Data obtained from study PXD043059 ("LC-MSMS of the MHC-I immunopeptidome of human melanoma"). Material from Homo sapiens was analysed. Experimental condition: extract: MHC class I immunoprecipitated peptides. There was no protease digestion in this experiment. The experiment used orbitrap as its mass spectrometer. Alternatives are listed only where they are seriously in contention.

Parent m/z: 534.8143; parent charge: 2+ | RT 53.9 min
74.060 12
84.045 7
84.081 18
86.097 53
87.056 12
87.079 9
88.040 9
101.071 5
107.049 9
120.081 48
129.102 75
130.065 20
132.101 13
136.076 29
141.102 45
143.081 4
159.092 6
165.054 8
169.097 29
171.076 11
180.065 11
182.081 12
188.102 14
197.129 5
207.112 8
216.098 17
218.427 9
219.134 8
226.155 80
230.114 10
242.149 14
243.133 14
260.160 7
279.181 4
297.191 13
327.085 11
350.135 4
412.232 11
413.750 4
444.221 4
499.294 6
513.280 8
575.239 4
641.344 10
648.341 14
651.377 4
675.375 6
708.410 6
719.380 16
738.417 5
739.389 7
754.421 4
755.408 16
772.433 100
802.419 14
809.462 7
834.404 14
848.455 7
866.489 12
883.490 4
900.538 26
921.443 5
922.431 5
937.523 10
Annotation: {"132.101": "y1", "260.160": "y2", "675.375": "y5", "772.433": "y6", "499.294": "y8 2+", "169.097": "b2", "297.191": "b3", "708.410": "b6", "809.462": "b7", "937.523": "b8", "242.149": "y2-H2O", "243.133": "y2-NH3", "754.421": "y6-H2O", "755.408": "y6-NH3", "279.181": "b3-H2O", "141.102": "a2", "412.232": "int. PKW", "513.280": "int. PKWT", "74.060": "immonium T", "84.045": "immonium Q-NH3", "84.081": "immonium K-NH3", "86.097": "immonium L/I", "101.071": "immonium Q", "159.092": "immonium W"}
Best match: APKPKWTQL (confident)
Mods: none; Chemical formula: C51H81N13O12; Calculated mass: 1067.6128 Da; Precursor mass error: +1.2 ppm; Share of listed intensity explained: 42%; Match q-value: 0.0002; Protein: Probable RNA/DNA demethylase ALKBH6 (ALKBH6, Q3KRA9); Organism: Homo sapiens